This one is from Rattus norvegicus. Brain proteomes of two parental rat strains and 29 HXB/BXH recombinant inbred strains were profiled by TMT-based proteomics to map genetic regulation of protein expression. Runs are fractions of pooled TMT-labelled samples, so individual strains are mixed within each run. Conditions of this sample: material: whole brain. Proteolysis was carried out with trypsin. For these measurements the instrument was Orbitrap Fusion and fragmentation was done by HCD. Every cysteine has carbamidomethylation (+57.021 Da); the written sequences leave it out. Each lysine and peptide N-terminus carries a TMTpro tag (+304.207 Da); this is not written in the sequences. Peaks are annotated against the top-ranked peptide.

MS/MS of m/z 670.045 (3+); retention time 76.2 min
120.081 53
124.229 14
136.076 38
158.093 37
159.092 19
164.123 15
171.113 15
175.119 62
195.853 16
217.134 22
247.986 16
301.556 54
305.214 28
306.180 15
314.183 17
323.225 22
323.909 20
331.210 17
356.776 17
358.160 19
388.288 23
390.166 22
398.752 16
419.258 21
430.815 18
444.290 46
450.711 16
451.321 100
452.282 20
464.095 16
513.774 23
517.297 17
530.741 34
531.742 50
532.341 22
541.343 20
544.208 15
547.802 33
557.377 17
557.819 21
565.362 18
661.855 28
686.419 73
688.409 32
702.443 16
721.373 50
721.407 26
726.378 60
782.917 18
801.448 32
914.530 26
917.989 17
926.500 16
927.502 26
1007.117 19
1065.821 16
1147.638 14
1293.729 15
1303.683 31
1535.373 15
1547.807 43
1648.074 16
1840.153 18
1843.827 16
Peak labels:
y1 175.12
y3 331.21
y4 444.29
y5 557.38
y6 686.42
y7 801.45
y8 914.53
y11 1303.68
y13 1547.81
b6++ 547.80
b8++ 661.86
b9++ 726.38
b10++ 782.92
y1-NH3 158.09
y3-NH3 314.18
y9-NH3++ 513.77
b2-NH3 541.34
b3-NH3 688.41
int LG 171.11
int EID 358.16
int PYE 390.17
Imm-F 120.08
Imm-Y 136.08
whole tag 305.21
Candidates:
1) RPFPYEIDEILGVR (prob. 99%)
Modified residues: only the fixed ones
Intensity explained: 46%
Backbone bonds with an ion: 9 of 13
Species: Rattus norvegicus